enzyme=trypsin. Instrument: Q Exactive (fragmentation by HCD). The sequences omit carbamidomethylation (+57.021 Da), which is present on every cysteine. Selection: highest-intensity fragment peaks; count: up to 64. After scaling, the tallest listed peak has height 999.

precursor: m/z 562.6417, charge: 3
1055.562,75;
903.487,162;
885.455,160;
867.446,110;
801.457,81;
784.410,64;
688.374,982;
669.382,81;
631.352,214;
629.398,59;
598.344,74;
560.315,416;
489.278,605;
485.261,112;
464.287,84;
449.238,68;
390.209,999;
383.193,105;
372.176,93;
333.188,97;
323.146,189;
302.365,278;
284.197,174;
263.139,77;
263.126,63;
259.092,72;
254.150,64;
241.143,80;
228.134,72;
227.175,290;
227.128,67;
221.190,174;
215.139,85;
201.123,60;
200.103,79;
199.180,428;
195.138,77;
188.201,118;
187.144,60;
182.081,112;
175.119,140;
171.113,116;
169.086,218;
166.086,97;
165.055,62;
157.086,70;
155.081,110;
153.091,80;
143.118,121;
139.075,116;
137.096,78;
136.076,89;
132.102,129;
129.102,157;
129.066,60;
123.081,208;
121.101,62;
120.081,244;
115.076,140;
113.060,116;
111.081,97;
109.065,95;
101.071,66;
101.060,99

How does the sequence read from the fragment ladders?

A precursor at m/z 562.6417 with charge 3+ means a neutral mass of 1684.903 Da.

y series, reading in from the C-terminus, initial value water plus a proton (19.018):
y1 175.119: +156.101 = R
y3 333.188: +158.069 = a gap that may be A + S, or G + T (this step gives no order)
y4 390.209: +57.021 = G
y5 489.278: +99.069 = V
y6 560.315: +71.037 = A
y7 631.352: +71.037 = A
y8 688.374: +57.022 = G
y9 801.457: +113.083 = L/I
What remains between the final y ion and the whole peptide (MH+)? 884.45 = a gap that this step does not resolve

b series (read from the N-terminus; start 1.007, a proton):
b2 227.175: +226.168 = maybe L/I + L/I
b4 485.261: +258.086 = maybe E + E
b5 598.344: +113.083 = L/I
b6 669.382: +71.038 = A
b7 784.410: +115.028 = D
b8 885.455: +101.045 = T
b10 1055.562: +170.107 = a gap that may be A + V, or G + L/I (this step gives no order)

Sequence with mass gaps: [gap 226.168][gap 258.086]LADTLGAAVG[gap 158.069]R. L is written for L/I.

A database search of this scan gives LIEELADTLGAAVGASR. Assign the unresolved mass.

LI accounts for the 226.168 gap (calc. 226.168).
EE accounts for the 258.086 gap (calc. 258.085).
AS accounts for the 158.069 gap (calc. 158.069).
The peptide's calculated mass is 1684.900 Da.

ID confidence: confident
Peak annotations:
390.209: y4
688.374: y8
489.278: y5
199.180: a2
560.315: y6
227.175: b2
631.352: y7
885.455: b8
175.119: y1
143.118: int LG-28
171.113: int LG
485.261: b4
867.446: b8-18
333.188: y3
372.176: int IEE
215.139: int TL
669.382: b6
801.457: y9
200.103: int GAA
1055.562: b10
598.344: b5
228.134: int AVG
259.092: int EE
101.071: int GA-28
784.410: b7
129.066: int GA
187.144: int TL-28